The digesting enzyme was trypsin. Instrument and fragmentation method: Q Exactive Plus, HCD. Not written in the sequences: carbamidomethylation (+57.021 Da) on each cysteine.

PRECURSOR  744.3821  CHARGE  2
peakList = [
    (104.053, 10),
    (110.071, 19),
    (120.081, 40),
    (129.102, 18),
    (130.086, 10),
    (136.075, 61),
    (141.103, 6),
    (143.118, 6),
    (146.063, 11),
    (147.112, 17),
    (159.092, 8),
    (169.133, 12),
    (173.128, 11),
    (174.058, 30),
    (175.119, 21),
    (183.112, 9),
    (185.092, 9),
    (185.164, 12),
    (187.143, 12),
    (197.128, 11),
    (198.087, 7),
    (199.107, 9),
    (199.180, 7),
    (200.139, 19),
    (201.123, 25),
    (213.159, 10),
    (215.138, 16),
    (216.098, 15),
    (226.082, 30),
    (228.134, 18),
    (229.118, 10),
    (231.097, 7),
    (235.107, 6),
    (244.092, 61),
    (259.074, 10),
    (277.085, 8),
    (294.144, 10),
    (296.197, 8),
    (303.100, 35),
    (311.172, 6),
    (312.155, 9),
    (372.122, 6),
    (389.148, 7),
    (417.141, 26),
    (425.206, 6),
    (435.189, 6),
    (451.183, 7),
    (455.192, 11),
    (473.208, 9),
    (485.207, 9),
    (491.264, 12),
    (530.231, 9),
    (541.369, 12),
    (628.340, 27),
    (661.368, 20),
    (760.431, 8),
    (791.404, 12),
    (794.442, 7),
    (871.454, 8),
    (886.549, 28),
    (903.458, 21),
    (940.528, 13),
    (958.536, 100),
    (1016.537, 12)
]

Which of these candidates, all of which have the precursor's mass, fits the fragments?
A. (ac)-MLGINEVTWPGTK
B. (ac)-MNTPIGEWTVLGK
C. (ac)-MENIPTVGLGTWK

C ((ac)-MENIPTVGLGTWK). The counts of b and y ions that match are 2 for A, 3 for B and 9 for C.

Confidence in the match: secure
Assignments: 147.112 (y_1), 491.264 (y_4), 661.368 (y_6), 760.431 (y_7), 958.536 (y_9), 174.058 (b_1), 303.100 (b_2), 417.141 (b_3), 530.231 (b_4), 129.102 (y_1-H2O), 130.086 (y_1-NH3), 940.528 (y_9-H2O), 146.063 (a_1), 389.148 (a_3), 228.134 (int(GLG)), 104.053 (imm(M)), 159.092 (imm(W))